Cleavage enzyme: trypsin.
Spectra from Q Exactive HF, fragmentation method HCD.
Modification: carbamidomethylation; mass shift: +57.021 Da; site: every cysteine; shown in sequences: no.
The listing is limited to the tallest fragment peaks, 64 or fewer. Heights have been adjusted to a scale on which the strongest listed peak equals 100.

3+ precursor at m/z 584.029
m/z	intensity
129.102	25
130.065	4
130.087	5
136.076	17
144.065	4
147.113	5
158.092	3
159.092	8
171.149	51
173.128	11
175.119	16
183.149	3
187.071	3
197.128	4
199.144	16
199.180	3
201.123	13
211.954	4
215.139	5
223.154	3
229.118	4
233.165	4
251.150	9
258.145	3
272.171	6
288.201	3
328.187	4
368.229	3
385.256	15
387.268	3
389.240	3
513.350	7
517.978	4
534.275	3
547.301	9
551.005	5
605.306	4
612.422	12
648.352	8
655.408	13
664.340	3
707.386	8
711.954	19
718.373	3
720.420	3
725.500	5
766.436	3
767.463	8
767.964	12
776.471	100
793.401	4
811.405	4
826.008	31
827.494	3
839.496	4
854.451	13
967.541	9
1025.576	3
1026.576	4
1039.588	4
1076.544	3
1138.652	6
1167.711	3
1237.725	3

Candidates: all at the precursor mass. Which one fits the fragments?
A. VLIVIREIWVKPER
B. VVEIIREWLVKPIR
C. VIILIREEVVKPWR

B
Compare the matched b and y ions: 2 for A, 16 for B and 2 for C.

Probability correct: 0.99
Interpreted peaks:
175.119 → y1
288.201 → y2
385.256 → y3
513.350 → y4
612.422 → y5
725.500 → y6
655.408 → y10²⁺
711.954 → y11²⁺
776.471 → y12²⁺
826.008 → y13²⁺
551.005 → y13³⁺
199.144 → b2
328.187 → b3
839.496 → b7
1025.576 → b8
1138.652 → b9
1237.725 → b10
158.092 → y1-NH3
368.229 → y3-NH3
767.463 → y12-H2O²⁺
767.964 → y12-NH3²⁺
171.149 → a2
201.123 → internal-VE-CO
229.118 → internal-VE
159.092 → imm. W
1026.576 → b8+i